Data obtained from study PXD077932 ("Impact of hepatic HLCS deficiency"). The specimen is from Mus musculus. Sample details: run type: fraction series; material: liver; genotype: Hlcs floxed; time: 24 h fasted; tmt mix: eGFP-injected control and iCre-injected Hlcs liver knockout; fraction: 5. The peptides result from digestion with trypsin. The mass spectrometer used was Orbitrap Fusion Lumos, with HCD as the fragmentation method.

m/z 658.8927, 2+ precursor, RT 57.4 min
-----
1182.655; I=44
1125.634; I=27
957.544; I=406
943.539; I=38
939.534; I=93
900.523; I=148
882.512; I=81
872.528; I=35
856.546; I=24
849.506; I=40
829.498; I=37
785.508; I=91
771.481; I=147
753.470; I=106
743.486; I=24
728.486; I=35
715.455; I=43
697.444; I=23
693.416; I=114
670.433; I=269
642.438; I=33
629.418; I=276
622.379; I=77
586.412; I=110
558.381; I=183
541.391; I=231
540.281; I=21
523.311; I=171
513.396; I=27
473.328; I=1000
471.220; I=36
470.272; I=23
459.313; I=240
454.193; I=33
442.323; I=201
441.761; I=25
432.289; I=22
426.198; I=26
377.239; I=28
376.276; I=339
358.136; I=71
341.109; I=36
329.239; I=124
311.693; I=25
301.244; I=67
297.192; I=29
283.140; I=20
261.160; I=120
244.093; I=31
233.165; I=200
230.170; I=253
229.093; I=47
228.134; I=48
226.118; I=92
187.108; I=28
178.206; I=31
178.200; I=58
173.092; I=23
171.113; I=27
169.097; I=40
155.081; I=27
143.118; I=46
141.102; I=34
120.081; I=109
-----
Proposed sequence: FLLNNEIPK[+229.1629] - confident, 99%
Elemental formula: C59[13C]4H102N13[15N]O16
Share of listed intensity explained: 37%
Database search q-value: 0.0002
Source protein: Caspase-8 (Casp8, O89110)
Location: 122-130
Organism: Mus musculus
Peak identities: immonium F (120.081); whole tag (230.170); a2+ (233.165); b2+ (261.160); internal-NNE (358.136); y1+ (376.276); b4-H2O+ (470.272); internal-LNNE (471.220); y2+ (473.328); y3+ (586.412); y4-H2O+ (697.444); y4+ (715.455); y5+ (829.498); y6+ (943.539)